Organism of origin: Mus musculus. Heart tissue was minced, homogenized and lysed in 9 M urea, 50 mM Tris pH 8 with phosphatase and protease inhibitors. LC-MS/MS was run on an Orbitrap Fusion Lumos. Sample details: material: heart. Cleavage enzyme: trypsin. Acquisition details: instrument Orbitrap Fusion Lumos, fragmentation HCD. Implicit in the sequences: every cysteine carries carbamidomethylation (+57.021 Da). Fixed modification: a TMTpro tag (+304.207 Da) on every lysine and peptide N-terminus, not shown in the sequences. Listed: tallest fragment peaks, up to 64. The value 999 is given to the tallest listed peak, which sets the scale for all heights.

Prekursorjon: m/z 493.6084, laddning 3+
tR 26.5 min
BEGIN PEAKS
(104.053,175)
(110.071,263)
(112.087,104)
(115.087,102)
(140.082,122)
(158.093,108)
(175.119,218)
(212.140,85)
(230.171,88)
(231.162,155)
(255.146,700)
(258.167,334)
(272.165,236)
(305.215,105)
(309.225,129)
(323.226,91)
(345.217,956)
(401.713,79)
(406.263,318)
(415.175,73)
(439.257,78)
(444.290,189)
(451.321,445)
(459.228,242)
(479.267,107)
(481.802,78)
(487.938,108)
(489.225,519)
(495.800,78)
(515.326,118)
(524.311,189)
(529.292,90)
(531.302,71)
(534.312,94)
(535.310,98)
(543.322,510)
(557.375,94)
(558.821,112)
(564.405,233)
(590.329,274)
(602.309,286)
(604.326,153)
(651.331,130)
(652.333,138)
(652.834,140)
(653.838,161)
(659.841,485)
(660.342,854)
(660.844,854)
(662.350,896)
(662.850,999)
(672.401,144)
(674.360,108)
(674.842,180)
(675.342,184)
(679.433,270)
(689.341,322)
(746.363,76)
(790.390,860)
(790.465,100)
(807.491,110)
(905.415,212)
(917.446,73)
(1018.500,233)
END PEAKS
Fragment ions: 175.119 is y1; 489.225 is y4; 602.309 is y5; 689.341 is y6; 790.390 is y7; 905.415 is y8; 1018.500 is y9; 231.162 is b1++; 345.217 is b3++; 439.257 is b5++; 495.800 is b6++; 524.311 is b7++; 604.326 is b8++; 158.093 is y1-NH3; 255.146 is y2-NH3; 415.175 is y3-NH3; 557.375 is b2-NH3; 672.401 is b3-NH3; 112.087 is Imm-R-NH3; 305.215 is whole tag
Proposed peptide: RLDTSLGCPR, 0.99
Elemental formula: C55[13C]7H108N18[15N]2O19S | Calculated mass: 1477.7996 Da | Precursor error: +2.6 ppm | Backbone bonds with an ion: 9 of 9 | Source protein: Methionine-R-sulfoxide reductase B2, mitochondrial (Msrb2, Q78J03) | Position in protein: 125-134 | Species: Mus musculus | Precursor neutral mass: 1477.803 Da
Another precursor seems to contribute: THMQDLK (3+), giving 451.321 is y1; 543.322 is b2; 564.405 is y2; 674.360 is b3; 679.433 is y3; 807.491 is y4; 917.446 is b5